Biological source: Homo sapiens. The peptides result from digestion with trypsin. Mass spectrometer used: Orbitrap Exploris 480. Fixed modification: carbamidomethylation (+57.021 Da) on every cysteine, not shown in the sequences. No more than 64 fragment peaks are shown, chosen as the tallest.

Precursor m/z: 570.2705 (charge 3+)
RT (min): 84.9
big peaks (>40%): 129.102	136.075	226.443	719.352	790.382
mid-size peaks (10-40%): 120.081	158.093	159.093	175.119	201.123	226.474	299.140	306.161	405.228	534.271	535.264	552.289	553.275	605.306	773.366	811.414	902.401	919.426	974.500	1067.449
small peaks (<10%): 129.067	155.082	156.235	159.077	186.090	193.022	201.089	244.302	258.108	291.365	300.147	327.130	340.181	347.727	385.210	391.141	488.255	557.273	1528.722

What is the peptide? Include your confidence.
MKVESSQEANAEVMR (confidence 98%)

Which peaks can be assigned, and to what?
m/z 719.352: y6
m/z 790.382: b7
m/z 605.306: y5
m/z 175.119: y1
m/z 534.271: y4
m/z 405.228: y3
m/z 919.426: b8
m/z 306.161: y2
m/z 773.366: y7-NH3
m/z 902.401: b8-NH3
m/z 158.093: y1-NH3
m/z 557.273: b5-H2O
m/z 488.255: b4

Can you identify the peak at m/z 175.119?
m/z 175.119 is y1: the last residue (R), charge 1+.